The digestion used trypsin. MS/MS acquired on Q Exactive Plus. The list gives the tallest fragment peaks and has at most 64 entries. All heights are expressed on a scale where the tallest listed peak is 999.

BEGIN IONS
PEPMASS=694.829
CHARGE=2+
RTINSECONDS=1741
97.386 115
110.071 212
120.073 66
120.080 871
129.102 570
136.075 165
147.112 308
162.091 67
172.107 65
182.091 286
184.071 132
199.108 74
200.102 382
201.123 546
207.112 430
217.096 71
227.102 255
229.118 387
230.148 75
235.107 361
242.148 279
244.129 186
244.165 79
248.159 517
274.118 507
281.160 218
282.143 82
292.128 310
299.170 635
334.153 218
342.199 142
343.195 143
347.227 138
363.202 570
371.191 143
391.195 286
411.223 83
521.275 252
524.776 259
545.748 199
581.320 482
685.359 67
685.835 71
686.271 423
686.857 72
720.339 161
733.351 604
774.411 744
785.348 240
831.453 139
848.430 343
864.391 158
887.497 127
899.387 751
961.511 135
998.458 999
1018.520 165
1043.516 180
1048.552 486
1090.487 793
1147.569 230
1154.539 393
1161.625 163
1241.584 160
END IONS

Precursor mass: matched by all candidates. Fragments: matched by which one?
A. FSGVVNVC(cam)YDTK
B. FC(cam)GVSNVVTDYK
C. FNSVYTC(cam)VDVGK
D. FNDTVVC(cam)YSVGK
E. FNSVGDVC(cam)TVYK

Option A: FSGVVNVC(cam)YDTK.

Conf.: very strong
Peak identities: 120.080 imm(F) | 129.102 y1-H2O+ | 136.075 imm(Y) | 147.112 y1+ | 207.112 a2+ | 217.096 b2-H2O+ | 230.148 y2-H2O+ | 235.107 b2+ | 244.129 internal SGV | 248.159 y2+ | 274.118 b3-H2O+ | 292.128 b3+ | 343.195 internal SGVV | 363.202 a4+ | 391.195 b4+ | 685.359 b7-H2O+ | 686.271 y5+ | 785.348 y6+ | 899.387 y7+ | 998.458 y8+ | 1154.539 y10+ | 1241.584 y11+
Further peaks fit a co-eluting peptide: DILSLKEEDVTK, charge 2, m/z 695.38; its peaks: 229.118 b2+ | 342.199 b3+ | 347.227 y3+ | 720.339 y6+ | 848.430 y7+ | 961.511 y8+ | 1043.516 b9+ | 1048.552 y9+ | 1161.625 y10+